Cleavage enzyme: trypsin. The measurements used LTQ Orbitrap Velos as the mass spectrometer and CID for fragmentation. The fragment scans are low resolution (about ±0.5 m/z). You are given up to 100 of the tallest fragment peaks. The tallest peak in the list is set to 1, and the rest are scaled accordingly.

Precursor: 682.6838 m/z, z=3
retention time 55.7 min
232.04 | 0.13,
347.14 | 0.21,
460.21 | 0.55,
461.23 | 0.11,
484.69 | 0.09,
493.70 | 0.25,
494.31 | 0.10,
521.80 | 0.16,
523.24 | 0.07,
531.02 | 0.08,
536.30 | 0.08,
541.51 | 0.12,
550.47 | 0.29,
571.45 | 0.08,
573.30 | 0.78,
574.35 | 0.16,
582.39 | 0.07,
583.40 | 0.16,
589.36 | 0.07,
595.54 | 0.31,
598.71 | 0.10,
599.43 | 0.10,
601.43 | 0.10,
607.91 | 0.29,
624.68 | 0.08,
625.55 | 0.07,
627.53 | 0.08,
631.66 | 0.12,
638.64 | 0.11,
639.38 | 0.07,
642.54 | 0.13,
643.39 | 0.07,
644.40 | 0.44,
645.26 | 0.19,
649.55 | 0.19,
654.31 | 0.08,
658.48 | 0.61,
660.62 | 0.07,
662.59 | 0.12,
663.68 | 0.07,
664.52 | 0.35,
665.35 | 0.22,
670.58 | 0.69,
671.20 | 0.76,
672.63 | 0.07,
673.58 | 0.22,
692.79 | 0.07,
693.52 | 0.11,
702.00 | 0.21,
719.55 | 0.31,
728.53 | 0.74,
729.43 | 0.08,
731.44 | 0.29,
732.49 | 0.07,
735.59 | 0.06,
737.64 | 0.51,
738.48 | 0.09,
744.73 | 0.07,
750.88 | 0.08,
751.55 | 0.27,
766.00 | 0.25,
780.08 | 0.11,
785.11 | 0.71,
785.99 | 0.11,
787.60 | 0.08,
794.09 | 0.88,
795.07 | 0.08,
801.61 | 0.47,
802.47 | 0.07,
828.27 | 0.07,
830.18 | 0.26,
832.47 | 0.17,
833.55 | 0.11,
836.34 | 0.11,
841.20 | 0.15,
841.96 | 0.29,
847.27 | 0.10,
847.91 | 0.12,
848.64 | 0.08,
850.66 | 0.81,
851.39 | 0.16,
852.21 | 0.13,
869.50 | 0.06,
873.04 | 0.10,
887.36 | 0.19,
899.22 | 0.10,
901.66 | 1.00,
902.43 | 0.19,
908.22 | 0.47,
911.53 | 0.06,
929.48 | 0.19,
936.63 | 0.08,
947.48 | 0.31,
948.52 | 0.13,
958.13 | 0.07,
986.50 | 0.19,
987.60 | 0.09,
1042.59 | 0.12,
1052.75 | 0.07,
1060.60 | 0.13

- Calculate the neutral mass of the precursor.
  Evaluating 3 × (m/z − 1.00728) gives 2045.030 Da.

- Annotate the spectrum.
  794.09 -> b15^2; 850.66 -> b16^2; 573.30 -> y5; 728.53 -> b14-H2O^2; 785.11 -> b15-H2O^2; 658.48 -> b12^2; 460.21 -> y4; 737.64 -> b14^2; 908.22 -> b17^2; 644.40 -> y6; 947.48 -> y9; 731.44 -> y7; 607.91 -> b11^2; 550.47 -> b10^2; 493.70 -> b9^2; 347.14 -> y3; 702.00 -> b13^2; 887.36 -> b8; 986.50 -> b9; 645.26 -> y6 isotope; 832.47 -> y8; 574.35 -> y5 isotope; 1060.60 -> y10; 232.04 -> y2; 948.52 -> y9 isotope; 833.55 -> y8 isotope; 461.23 -> y4 isotope; 987.60 -> b9 isotope; 531.02 -> y10^2; 571.45 -> y11-H2O^2; 936.63 -> b18^2; 732.49 -> y7 isotope; 692.79 -> b13-H2O^2; 869.50 -> b8-H2O

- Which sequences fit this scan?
  1. QDEKADTVVLDTSAIIDGR | confident